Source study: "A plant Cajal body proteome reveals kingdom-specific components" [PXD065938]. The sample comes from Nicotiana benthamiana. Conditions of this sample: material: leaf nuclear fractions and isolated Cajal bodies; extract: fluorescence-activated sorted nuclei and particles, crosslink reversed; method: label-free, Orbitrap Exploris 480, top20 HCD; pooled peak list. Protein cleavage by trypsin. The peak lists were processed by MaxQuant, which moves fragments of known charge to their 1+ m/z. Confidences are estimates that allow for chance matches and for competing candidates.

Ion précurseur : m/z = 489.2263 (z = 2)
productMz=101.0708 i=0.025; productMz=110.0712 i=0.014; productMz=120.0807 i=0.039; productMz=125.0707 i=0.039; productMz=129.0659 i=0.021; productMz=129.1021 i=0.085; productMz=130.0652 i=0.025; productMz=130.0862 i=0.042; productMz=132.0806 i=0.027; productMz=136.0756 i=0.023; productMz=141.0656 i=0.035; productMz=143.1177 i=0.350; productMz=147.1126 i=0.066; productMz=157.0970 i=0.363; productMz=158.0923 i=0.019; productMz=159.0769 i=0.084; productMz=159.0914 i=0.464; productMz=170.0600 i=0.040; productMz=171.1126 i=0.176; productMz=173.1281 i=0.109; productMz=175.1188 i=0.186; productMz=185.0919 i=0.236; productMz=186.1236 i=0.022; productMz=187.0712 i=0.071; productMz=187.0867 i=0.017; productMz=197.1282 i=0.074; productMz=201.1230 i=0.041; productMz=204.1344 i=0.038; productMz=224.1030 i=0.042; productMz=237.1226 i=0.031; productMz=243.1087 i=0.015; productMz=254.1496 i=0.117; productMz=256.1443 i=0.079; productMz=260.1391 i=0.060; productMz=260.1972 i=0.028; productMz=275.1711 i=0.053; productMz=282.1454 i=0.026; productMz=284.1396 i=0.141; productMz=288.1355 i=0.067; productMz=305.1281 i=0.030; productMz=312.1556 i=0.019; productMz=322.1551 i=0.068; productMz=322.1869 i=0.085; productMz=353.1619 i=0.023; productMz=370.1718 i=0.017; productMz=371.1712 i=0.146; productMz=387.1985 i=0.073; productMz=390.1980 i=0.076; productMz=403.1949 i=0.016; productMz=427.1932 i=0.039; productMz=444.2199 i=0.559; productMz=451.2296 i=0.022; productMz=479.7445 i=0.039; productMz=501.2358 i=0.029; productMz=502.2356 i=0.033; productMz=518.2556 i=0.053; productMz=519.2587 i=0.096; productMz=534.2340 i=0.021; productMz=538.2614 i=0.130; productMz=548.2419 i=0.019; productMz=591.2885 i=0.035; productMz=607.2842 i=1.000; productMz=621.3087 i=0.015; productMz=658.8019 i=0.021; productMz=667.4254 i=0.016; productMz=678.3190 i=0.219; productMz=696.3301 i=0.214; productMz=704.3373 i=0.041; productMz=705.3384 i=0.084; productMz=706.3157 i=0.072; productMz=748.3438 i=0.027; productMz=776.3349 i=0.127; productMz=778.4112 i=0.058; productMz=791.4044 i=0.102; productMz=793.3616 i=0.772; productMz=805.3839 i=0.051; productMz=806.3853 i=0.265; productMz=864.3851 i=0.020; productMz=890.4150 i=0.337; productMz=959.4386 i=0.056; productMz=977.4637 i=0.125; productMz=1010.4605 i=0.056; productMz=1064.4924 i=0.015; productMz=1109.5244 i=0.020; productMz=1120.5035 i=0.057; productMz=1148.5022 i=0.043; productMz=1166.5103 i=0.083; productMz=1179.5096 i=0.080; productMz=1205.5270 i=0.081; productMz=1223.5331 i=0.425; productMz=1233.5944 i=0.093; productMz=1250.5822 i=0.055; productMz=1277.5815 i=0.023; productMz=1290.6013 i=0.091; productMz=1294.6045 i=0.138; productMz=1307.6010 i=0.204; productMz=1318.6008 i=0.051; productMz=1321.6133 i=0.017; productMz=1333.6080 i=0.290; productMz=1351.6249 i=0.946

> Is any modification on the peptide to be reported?
None.

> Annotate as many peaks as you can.
136.0756 = immonium Y, 157.0970 = a2, 158.0923 = y1-NH3, 159.0914 = immonium W, 175.1188 = y1, 185.0919 = b2, 353.1619 = b3-H2O, 370.1718 = y3-NH3, 371.1712 = b3, 387.1985 = y3, 427.1932 = y4-NH3, 444.2199 = y4, 534.2340 = b4, 607.2842 = y5, 776.3349 = y6-NH3, 793.3616 = y6, 890.4150 = y7

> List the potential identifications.
SPWYGPDR
Assignment confidence: 99%
Alternatives: none close

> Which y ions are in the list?
y1, y3, y4, y5, y6 and y7.

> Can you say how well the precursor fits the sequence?
-2.3 ppm, based on a calculated m/z of 489.2274.

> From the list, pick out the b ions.
b2, b3 and b4.